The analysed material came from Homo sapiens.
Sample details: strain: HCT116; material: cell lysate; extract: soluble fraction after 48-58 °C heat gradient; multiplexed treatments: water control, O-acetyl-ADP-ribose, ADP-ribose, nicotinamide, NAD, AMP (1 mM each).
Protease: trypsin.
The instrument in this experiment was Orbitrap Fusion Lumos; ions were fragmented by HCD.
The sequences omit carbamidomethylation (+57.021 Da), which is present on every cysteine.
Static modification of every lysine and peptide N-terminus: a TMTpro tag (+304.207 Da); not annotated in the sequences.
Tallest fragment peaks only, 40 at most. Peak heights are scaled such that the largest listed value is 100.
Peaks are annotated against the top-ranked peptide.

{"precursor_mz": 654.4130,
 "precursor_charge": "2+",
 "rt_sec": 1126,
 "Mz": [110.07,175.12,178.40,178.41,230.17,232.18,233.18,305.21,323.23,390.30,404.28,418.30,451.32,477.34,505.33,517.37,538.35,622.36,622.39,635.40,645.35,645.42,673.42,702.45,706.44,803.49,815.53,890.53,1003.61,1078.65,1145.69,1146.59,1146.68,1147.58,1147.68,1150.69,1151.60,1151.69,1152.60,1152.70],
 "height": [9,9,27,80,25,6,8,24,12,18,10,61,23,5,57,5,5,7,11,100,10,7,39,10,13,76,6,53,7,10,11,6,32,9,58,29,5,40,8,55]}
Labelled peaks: y(3) (635.40), y(5) (803.49), b(1) (418.30), b(2) (505.33), y(6) (890.53), b(4) (673.42), whole tag (305.21), y(1) (451.32), a(1) (390.30), y(4) (706.44), a(4) (645.42), a(2) (477.34), y(2) (538.35)
Putative IDs: {"LSPAPSK": "99%"}
Modifications: only the fixed ones | Elemental formula: C47[13C]14H104N10[15N]4O16 | Calculated mass: 1306.8106 Da | Share of listed intensity explained: 49% | Cleavages seen: 6 of 6 | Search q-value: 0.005 | Source protein: Nuclear factor NF-kappa-B p105 subunit (NFKB1, P19838) | Protein positions: 850-856 | Taxon: Homo sapiens | Stretches of unproven order: none